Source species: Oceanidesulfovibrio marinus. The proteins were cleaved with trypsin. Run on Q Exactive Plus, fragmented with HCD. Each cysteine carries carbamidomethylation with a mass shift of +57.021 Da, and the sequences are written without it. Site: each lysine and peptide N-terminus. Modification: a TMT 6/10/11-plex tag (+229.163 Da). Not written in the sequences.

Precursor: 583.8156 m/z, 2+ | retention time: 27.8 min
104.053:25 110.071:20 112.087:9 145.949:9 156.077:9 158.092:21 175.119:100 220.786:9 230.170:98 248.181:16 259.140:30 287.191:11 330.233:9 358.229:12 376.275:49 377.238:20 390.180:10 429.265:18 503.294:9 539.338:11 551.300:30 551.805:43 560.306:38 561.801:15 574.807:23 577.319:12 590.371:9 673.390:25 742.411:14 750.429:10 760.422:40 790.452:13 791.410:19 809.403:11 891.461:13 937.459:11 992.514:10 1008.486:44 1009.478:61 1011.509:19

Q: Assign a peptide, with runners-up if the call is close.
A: GAAMLSMTR
Assignment confidence: 99%

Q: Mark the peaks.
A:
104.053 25 immonium M
110.071 20 ?
112.087 9 immonium R-NH3
145.949 9 ?
156.077 9 ?
158.092 21 y1-NH3
175.119 100 y1
220.786 9 ?
230.170 98 whole tag
248.181 16 ?
259.140 30 y2-NH3
287.191 11 b1
330.233 9 a2
358.229 12 b2
376.275 49 ?
377.238 20 ?
390.180 10 y3-NH3
429.265 18 b3
503.294 9 ?
539.338 11 ?
551.300 30 ?
551.805 43 ?
560.306 38 b4
561.801 15 ?
574.807 23 precursor-H2O^2
577.319 12 ?
590.371 9 ?
673.390 25 b5
742.411 14 b6-H2O
750.429 10 ?
760.422 40 b6
790.452 13 ?
791.410 19 ?
809.403 11 y7
891.461 13 b7
937.459 11 ?
992.514 10 b8
1008.486 44 ?
1009.478 61 ?
1011.509 19 ?

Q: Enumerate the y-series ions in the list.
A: y1 and y7.